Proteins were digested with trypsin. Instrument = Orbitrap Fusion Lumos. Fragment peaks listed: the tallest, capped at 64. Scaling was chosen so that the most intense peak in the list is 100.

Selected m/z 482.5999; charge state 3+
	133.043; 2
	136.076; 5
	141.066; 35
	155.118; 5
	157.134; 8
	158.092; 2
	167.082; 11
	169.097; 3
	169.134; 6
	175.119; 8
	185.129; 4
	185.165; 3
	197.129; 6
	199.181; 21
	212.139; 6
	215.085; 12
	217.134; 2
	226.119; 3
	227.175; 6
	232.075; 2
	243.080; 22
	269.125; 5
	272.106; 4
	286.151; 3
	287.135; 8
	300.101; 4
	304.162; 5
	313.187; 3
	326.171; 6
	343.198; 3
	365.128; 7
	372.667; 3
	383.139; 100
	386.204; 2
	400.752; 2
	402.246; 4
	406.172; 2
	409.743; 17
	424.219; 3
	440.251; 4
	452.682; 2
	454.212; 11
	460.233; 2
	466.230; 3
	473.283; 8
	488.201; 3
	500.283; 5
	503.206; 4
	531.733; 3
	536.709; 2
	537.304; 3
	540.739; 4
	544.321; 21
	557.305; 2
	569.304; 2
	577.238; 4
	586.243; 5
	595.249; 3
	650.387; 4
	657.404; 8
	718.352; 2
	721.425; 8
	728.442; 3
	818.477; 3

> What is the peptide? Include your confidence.
AIQYNQAIAALNR
Est. probability: 0.99
Close rivals: -

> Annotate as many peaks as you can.
136.076 immonium Y, 157.134 a2, 158.092 y1-NH3, 175.119 y1, 185.129 b2, 313.187 b3, 402.246 y3, 473.283 y4, 544.321 y5, 657.404 y6, 718.352 b6, 728.442 y7